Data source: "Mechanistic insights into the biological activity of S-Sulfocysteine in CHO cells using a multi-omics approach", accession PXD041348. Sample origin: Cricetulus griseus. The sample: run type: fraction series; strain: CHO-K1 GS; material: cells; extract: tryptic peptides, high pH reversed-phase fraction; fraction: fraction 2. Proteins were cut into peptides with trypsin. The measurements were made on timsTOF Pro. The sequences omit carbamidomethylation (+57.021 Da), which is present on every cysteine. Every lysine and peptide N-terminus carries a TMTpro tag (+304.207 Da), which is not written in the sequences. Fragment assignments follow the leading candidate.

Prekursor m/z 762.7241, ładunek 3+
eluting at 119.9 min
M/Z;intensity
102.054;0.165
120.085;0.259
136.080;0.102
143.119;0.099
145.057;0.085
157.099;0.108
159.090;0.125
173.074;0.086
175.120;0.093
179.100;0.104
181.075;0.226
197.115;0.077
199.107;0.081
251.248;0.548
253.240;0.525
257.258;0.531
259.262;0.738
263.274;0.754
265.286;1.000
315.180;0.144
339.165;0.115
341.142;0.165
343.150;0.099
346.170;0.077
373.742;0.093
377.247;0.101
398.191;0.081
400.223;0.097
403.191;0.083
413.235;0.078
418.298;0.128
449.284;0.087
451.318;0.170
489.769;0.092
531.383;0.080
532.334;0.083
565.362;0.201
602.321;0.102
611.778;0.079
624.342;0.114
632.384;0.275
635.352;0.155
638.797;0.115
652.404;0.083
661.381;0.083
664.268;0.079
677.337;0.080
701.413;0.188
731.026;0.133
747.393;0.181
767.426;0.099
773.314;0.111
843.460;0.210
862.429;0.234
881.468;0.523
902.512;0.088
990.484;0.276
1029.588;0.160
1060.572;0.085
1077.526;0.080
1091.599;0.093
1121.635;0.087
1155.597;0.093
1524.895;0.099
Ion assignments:
y1	175.12
y6	632.38
y7	747.39
y8	862.43
y9	990.48
y10	1077.53
b1	418.30
b2	565.36
b3	652.40
b4	767.43
b6	881.47
y3-H2O	315.18
Peptide call: LFSDGGLSQSQDDSIVGTR (99%)
PTMs: only the fixed ones | Theoretical neutral mass: 2285.1460 Da | Precursor mass error: +1.9 ppm | Intensity explained: 20% | Protein match: Rap guanine nucleotide exchange factor 6 isoform X10 (Rapgef6, A0A9J7H4E5) | Position in protein: 705-723 | Protein's organism: Cricetulus griseus